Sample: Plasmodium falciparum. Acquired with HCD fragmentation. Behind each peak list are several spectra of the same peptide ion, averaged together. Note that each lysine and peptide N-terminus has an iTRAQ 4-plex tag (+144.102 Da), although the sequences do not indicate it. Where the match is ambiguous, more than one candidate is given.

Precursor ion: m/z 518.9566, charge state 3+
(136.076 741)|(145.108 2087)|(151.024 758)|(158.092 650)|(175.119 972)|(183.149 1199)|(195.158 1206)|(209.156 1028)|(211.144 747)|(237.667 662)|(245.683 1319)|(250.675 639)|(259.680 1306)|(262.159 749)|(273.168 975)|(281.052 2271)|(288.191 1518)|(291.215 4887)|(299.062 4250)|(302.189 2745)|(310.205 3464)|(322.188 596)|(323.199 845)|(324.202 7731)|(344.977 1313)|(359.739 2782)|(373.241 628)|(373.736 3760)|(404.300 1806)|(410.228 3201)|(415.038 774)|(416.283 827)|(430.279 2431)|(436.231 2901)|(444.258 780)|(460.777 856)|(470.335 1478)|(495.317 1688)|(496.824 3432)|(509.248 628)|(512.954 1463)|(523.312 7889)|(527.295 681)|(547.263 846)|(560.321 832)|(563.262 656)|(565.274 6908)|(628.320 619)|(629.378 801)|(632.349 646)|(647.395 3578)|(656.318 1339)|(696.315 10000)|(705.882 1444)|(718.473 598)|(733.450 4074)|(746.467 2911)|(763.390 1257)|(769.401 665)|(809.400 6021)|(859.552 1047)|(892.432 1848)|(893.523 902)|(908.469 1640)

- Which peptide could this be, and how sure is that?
  KTEVLMENFR, almost certain

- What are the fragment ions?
  145.108 cleaved tag, 158.092 y1-NH3, 175.119 y1, 209.156 b1^2, 250.675 b2-H2O^2, 259.680 b2^2, 322.188 y2, 324.202 b3^2, 373.736 b4^2, 430.279 b5^2, 436.231 y3, 512.954 prec-H2O^3, 547.263 y4-H2O, 560.321 b7^2, 565.274 y4, 647.395 b3, 696.315 y5, 718.473 a4, 746.467 b4, 809.400 y6, 859.552 b5, 908.469 y7

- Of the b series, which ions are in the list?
  b1, b2, b3, b4, b5 and b7.

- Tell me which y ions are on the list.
  y1, y2, y3, y4, y5, y6 and y7.